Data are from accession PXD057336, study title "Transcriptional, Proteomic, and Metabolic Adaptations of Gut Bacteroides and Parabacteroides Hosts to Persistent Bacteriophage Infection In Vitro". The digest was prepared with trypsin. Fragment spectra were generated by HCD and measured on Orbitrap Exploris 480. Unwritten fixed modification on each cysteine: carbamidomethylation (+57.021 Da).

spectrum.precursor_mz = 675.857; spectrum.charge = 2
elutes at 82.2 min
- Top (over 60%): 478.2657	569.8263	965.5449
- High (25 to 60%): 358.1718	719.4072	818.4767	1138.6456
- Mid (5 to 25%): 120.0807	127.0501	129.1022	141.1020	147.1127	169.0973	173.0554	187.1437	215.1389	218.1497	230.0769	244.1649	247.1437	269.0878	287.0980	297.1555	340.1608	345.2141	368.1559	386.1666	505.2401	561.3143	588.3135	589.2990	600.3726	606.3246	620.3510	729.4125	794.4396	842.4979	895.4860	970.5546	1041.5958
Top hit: GN(deam)GGVFVLQPYAK, probability 98%
Theoretical neutral mass: 1349.6980 Da
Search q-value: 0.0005
Fragment annotation:
m/z 120.0807: immonium F
m/z 129.1022: y1-18
m/z 147.1127: y1
m/z 173.0554: b2
m/z 218.1497: y2
m/z 230.0769: b3
m/z 247.1437: VF internal
m/z 269.0878: b4-18
m/z 287.0980: b4
m/z 358.1718: a5
m/z 368.1559: b5-18
m/z 386.1666: b5
m/z 478.2657: y4
m/z 589.2990: y5-17
m/z 606.3246: y5
m/z 719.4072: y6
m/z 818.4767: y7
m/z 965.5449: y8